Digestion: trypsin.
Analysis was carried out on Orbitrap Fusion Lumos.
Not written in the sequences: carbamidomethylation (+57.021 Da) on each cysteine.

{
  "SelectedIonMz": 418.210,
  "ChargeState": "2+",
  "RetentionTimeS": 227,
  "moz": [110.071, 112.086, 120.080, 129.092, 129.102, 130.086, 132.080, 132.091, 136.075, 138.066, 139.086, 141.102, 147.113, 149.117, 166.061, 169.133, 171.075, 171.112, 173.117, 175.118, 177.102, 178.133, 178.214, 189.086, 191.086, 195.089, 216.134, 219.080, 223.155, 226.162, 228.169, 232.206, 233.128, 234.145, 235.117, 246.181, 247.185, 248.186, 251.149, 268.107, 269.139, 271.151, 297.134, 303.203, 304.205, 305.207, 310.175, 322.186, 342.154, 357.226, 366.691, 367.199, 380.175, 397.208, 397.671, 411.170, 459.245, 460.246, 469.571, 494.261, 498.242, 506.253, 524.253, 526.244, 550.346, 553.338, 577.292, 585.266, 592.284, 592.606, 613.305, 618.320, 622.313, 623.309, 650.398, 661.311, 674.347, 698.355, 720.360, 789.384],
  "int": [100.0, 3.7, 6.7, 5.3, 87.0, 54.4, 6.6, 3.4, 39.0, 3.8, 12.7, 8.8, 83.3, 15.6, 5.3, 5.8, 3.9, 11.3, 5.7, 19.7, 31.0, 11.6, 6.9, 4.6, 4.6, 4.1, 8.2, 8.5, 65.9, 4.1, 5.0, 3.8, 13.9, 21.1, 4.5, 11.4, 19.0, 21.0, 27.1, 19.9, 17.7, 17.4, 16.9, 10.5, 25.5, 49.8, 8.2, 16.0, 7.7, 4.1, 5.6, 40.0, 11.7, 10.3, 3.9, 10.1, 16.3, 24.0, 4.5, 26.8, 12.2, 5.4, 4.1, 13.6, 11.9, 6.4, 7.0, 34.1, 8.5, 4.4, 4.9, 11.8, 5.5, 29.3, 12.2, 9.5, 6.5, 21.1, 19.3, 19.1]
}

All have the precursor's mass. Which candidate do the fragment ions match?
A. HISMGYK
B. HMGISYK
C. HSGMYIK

A (HISMGYK). For the b and y ions, the match counts are 9 for A, 5 for B and 2 for C.

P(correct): 99%
Peak annotations: 110.07 -> imm(H), 129.10 -> y1-H2O, 130.09 -> y1-NH3, 136.08 -> imm(Y), 147.11 -> y1, 223.16 -> a2, 235.12 -> b4++, 251.15 -> b2, 310.18 -> y2, 367.20 -> y3, 498.24 -> y4, 526.24 -> b5, 585.27 -> y5, 698.36 -> y6